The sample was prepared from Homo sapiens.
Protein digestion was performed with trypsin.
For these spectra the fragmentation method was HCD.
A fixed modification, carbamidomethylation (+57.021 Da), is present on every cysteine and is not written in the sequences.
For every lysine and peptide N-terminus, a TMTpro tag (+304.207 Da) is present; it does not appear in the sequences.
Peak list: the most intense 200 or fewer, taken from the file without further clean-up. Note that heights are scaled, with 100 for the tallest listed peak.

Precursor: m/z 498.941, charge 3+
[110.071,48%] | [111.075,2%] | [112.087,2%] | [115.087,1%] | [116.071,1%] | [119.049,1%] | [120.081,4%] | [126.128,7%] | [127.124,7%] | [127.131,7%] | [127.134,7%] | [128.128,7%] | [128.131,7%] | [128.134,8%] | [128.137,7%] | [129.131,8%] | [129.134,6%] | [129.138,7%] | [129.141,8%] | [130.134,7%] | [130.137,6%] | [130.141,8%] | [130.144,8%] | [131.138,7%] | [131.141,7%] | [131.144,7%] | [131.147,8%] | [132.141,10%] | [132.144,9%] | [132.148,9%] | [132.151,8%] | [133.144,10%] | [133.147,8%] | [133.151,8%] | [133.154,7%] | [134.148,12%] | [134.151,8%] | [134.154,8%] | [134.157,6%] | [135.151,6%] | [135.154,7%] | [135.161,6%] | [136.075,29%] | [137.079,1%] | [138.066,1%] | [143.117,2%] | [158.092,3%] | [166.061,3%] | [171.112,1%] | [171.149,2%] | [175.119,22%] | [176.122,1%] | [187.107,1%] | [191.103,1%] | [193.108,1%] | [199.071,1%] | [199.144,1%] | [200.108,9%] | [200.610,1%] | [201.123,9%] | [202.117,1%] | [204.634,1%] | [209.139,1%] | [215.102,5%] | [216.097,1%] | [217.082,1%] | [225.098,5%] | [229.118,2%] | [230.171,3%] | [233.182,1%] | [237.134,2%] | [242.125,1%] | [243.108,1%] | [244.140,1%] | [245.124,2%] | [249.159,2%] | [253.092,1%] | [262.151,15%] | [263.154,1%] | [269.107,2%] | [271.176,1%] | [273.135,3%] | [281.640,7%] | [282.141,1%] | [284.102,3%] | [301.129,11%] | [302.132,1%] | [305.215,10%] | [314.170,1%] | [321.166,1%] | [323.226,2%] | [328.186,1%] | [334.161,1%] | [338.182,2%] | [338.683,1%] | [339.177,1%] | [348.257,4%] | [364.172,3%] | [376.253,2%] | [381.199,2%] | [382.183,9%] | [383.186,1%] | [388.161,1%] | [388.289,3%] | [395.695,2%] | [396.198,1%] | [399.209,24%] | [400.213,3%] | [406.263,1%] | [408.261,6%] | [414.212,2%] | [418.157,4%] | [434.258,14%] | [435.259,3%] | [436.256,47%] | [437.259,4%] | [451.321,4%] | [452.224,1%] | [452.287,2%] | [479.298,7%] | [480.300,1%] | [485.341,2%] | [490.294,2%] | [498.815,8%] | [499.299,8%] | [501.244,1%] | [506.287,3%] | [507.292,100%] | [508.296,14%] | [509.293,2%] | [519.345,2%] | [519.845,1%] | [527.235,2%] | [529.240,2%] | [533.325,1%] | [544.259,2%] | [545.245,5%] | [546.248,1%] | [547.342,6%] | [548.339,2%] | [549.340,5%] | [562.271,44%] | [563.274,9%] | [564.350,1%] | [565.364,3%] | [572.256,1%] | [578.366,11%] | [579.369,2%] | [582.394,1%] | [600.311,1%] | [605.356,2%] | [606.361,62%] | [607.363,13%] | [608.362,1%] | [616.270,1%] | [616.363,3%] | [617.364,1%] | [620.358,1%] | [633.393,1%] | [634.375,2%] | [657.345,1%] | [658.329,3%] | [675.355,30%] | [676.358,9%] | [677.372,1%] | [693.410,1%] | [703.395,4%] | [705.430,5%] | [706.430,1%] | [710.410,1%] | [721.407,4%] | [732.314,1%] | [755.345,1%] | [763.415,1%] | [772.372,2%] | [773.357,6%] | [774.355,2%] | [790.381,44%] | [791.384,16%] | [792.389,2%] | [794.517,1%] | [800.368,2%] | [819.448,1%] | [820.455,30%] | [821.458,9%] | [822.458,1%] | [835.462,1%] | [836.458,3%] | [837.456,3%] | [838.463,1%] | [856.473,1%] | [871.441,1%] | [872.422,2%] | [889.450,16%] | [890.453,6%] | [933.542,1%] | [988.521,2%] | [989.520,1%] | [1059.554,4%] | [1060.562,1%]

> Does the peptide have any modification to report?
None.

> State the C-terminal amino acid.
R (arginine).

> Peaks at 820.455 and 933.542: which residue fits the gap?
The match is leucine or isoleucine (L/I): gap 113.087, residue mass 113.084.

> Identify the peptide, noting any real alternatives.
MAVVDIYHSR
Estimated probability: 99%

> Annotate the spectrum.
175.119 -> y1 +R; 262.151 -> y2 +S; 399.209 -> y3 +H; 200.108 -> y3 2+; 562.271 -> y4 +Y; 281.640 -> y4 2+; 675.355 -> y5 +I; 338.182 -> y5 2+; 790.381 -> y6 +D; 395.695 -> y6 2+; 889.450 -> y7 +V; 988.521 -> y8 +V; 1059.554 -> y9 +A; 436.256 -> b1 +M; 507.292 -> b2 +A; 606.361 -> b3 +V; 705.430 -> b4 +V; 820.455 -> b5 +D; 933.542 -> b6 +I; 158.092 -> y1-NH3; 244.140 -> y2-H2O; 245.124 -> y2-NH3; 381.199 -> y3-H2O; 382.183 -> y3-NH3; 191.103 -> y3-H2O 2+; 544.259 -> y4-H2O; 545.245 -> y4-NH3; 657.345 -> y5-H2O; 658.329 -> y5-NH3; 772.372 -> y6-H2O; 773.357 -> y6-NH3; 871.441 -> y7-H2O; 872.422 -> y7-NH3; 408.261 -> a1; 479.298 -> a2; 578.366 -> a3; 143.117 -> int. AV-CO; 171.112 -> int. AV; 171.149 -> int. VV-CO; 187.107 -> int. VD-CO; 199.144 -> int. VV; 201.123 -> int. DI-CO; 215.102 -> int. VD; 225.098 -> int. HS; 229.118 -> int. DI; 273.135 -> int. YH-CO; 301.129 -> int. YH; 314.170 -> int. VVD; 328.186 -> int. VDI; 388.161 -> int. YHS; 414.212 -> int. IYH; 501.244 -> int. IYHS; 529.240 -> int. DIYH; 110.071 -> imm(H); 112.087 -> imm(R-NH3); 136.075 -> imm(Y); 305.215 -> whole tag; 126.128 -> reporter; 127.124 -> reporter; 127.131 -> reporter; 127.134 -> reporter; 128.128 -> reporter; 128.131 -> reporter; 128.134 -> reporter; 128.137 -> reporter; 129.131 -> reporter; 129.134 -> reporter; 129.138 -> reporter; 129.141 -> reporter; 130.134 -> reporter; 130.137 -> reporter; 130.141 -> reporter; 130.144 -> reporter; 131.138 -> reporter; 131.141 -> reporter; 131.144 -> reporter; 131.147 -> reporter; 132.141 -> reporter; 132.144 -> reporter; 132.148 -> reporter; 132.151 -> reporter; 133.144 -> reporter; 133.147 -> reporter; 133.151 -> reporter; 133.154 -> reporter; 134.148 -> reporter; 134.151 -> reporter; 134.154 -> reporter; 134.157 -> reporter; 135.151 -> reporter; 135.154 -> reporter; 135.161 -> reporter; 111.075 -> imm(H) isotope; 137.079 -> imm(Y) isotope; 176.122 -> y1 isotope; 200.610 -> y3 2+ isotope; 263.154 -> y2 isotope; 282.141 -> y4 2+ isotope; 302.132 -> int. YH isotope; 338.683 -> y5 2+ isotope; 383.186 -> y3-NH3 isotope; 396.198 -> y6 2+ isotope; 400.213 -> y3 isotope; 437.259 -> b1 isotope; 480.300 -> a2 isotope; 508.296 -> b2 isotope; 546.248 -> y4-NH3 isotope; 563.274 -> y4 isotope; 579.369 -> a3 isotope; 607.363 -> b3 isotope; 608.362 -> b3 2nd isotope; 676.358 -> y5 isotope; 706.430 -> b4 isotope; 774.355 -> y6-NH3 isotope; 791.384 -> y6 isotope; 792.389 -> y6 2nd isotope; 821.458 -> b5 isotope; 822.458 -> b5 2nd isotope; 890.453 -> y7 isotope; 989.520 -> y8 isotope; 1060.562 -> y9 isotope

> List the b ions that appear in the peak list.
b1, b2, b3, b4, b5 and b6.